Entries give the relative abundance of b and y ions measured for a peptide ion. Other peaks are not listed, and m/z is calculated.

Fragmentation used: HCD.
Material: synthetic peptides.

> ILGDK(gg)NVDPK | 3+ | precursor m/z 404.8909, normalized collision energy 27
147.1128 / 7 y1
227.1754 / 10 b2
244.1656 / 100 y2
359.1925 / 5 y3
407.7245 / 1 y6++
458.2609 / 3 y4
465.2380 / 6 y7++
493.7487 / 7 y8++
550.2908 / 7 y9++
572.3038 / 7 y5
755.4046 / 1 b6
814.4418 / 1 y6
929.4687 / 1 y7
986.4902 / 2 y8

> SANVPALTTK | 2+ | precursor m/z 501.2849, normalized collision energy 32
147.1128 / 3 y1
159.0764 / 18 b2
248.1605 / 4 y2
273.1194 / 33 b3
315.6947 / 6 y6++
349.2082 / 11 y3
372.1878 / 5 b4
462.2922 / 6 y4
533.3293 / 5 y5
630.3821 / 100 y6
729.4505 / 10 y7
843.4935 / 13 y8

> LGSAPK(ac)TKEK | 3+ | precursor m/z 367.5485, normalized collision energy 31
147.1128 / 24 y1
171.1128 / 14 b2
258.1448 / 14 b3
276.1554 / 5 y2
386.7318 / 100 y6++
404.2504 / 8 y3
413.2451 / 3 b8++
422.2504 / 18 y7++
494.2771 / 4 y9++
505.2980 / 24 y4
675.4036 / 23 y5
772.4564 / 84 y6
843.4935 / 5 y7

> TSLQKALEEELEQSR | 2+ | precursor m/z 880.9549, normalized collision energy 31
175.1190 / 12 y1
189.0870 / 7 b2
262.1510 / 7 y2
302.1711 / 7 b3
390.2096 / 9 y3
430.2296 / 16 b4
519.2521 / 12 y4
558.3246 / 9 b5
629.3617 / 30 b6
632.3362 / 14 y5
666.3437 / 23 y11++
730.3730 / 19 y12++
742.4457 / 12 b7
761.3788 / 14 y6
786.9150 / 19 y13++
830.4310 / 9 y14++
890.4214 / 28 y7
1019.4640 / 51 y8
1129.5735 / 2 b10
1132.5481 / 67 y9
1203.5852 / 100 y10
1331.6802 / 33 y11
1459.7388 / 7 y12

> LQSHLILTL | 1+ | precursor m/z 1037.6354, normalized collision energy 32
242.1499 / 4 b2
329.1819 / 2 b3
466.2408 / 45 b4
579.3250 / 100 b5
692.4090 / 79 b6
709.4607 / 4 y6
796.4927 / 4 y7
805.4930 / 24 b7
906.5407 / 10 b8

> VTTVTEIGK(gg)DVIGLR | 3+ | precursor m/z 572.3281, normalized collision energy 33
175.1190 / 12 y1
201.1234 / 51 b2
288.2030 / 4 y2
302.1711 / 9 b3
345.2245 / 49 y3
457.7745 / 7 y7++
458.3085 / 43 y4
486.2853 / 11 y8++
542.8273 / 22 y9++
557.3770 / 26 y5
607.3486 / 5 y10++
657.8724 / 30 y11++
672.4039 / 59 y6
707.4066 / 9 y12++
757.9305 / 10 y13++
808.4543 / 6 y14++
914.5418 / 17 y7
971.5632 / 100 y8
1084.6473 / 36 y9
1213.6899 / 17 y10
1314.7375 / 22 y11
1413.8060 / 2 y12

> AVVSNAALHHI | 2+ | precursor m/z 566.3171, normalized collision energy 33
132.1019 / 2 y1
171.1128 / 100 b2
269.1608 / 34 y2
270.1812 / 19 b3
331.1927 / 2 y6++
357.2133 / 6 b4
388.2141 / 13 y7++
406.2197 / 42 y3
431.7301 / 23 y8++
432.2403 / 6 b9++
471.2562 / 2 b5
481.2643 / 30 y9++
500.7698 / 1 b10++
519.3038 / 15 y4
530.7985 / 4 y10++
542.2933 / 4 b6
590.3409 / 26 y5
661.3780 / 20 y6
775.4210 / 21 y7
862.4530 / 69 y8
863.4734 / 20 b9
961.5214 / 38 y9

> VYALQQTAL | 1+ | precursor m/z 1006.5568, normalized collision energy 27
132.1019 / 2 y1
203.1390 / 4 y2
263.1390 / 29 b2
304.1867 / 3 y3
334.1761 / 100 b3
432.2453 / 18 y4
447.2602 / 35 b4
560.3038 / 19 y5
575.3188 / 42 b5
703.3774 / 32 b6
804.4250 / 24 b7
875.4622 / 15 b8

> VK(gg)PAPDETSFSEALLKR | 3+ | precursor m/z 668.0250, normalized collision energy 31
175.1190 / 9 y1
303.2139 / 4 y2
342.2136 / 20 b2
408.7505 / 2 y7++
416.2980 / 7 y3
426.2165 / 2 b7++
476.7404 / 1 b8++
482.2847 / 3 y8++
510.3035 / 5 b4
525.8007 / 4 y9++
529.3820 / 5 y4
576.3246 / 4 y10++
600.4191 / 12 y5
637.3066 / 1 b11++
640.8459 / 5 y11++
698.3594 / 4 y12++
722.3832 / 3 b6
729.4617 / 7 y6
746.8857 / 100 y13++
782.4043 / 17 y14++
816.4938 / 24 y7
830.9307 / 84 y15++
851.4258 / 5 b7
952.4734 / 3 b8
963.5622 / 13 y8
1039.5055 / 2 b9
1050.5942 / 15 y9
1151.6418 / 9 y10
1280.6844 / 4 y11
1395.7114 / 2 y12
1492.7642 / 6 y13

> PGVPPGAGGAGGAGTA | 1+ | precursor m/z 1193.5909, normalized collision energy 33
155.0815 / 3 b2
254.1499 / 5 b3
351.2027 / 6 b4
433.2041 / 1 y6
505.2769 / 1 b6
576.3140 / 5 b7
618.2842 / 2 y9
633.3355 / 2 b8
690.3569 / 2 b9
746.3428 / 3 y11
761.3940 / 3 b10
843.3955 / 19 y12
875.4370 / 2 b12
940.4483 / 100 y13
946.4741 / 3 b13

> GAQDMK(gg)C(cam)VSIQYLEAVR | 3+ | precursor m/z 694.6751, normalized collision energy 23
129.0659 / 8 b2
175.1190 / 13 y1
257.1244 / 9 b3
274.1874 / 5 y2
294.1792 / 4 y5++
345.2245 / 12 y3
372.1514 / 9 b4
375.7109 / 4 y6++
439.7402 / 18 y7++
474.2671 / 40 y4
496.2822 / 10 y8++
502.7180 / 7 b8++
503.1919 / 19 b5
539.7982 / 4 y9++
546.2341 / 12 b9++
587.3511 / 54 y5
602.7761 / 12 b10++
666.8054 / 26 b11++
669.3477 / 11 y11++
745.3298 / 14 b6
748.3370 / 21 b12++
750.4145 / 100 y6
790.4167 / 34 y12++
804.8791 / 7 b13++
855.9370 / 18 y13++
878.4730 / 99 y7
904.9189 / 7 b15++
913.4504 / 44 y14++
977.4797 / 10 y15++
991.5571 / 22 y8
1004.4288 / 23 b8
1078.5891 / 30 y9
1091.4608 / 18 b9
1177.6576 / 4 y10
1204.5449 / 14 b10
1332.6035 / 5 b11

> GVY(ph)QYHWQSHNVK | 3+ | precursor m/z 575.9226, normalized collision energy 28
147.1128 / 6 y1
157.0972 / 12 b2
246.1812 / 1 y2
360.2242 / 3 y3
400.1268 / 4 b3
414.6574 / 1 b6++
449.7301 / 2 y7++
497.2831 / 2 y4
518.2596 / 6 y8++
528.1854 / 4 b4
584.3151 / 5 y5
599.7913 / 12 y9++
663.8206 / 5 y10++
683.7719 / 2 b10++
691.2487 / 1 b5
740.7933 / 7 b11++
785.3354 / 100 y11++
790.3275 / 3 b12++
828.3076 / 4 b6
898.4530 / 11 y7
1035.5118 / 4 y8
1198.5752 / 1 y9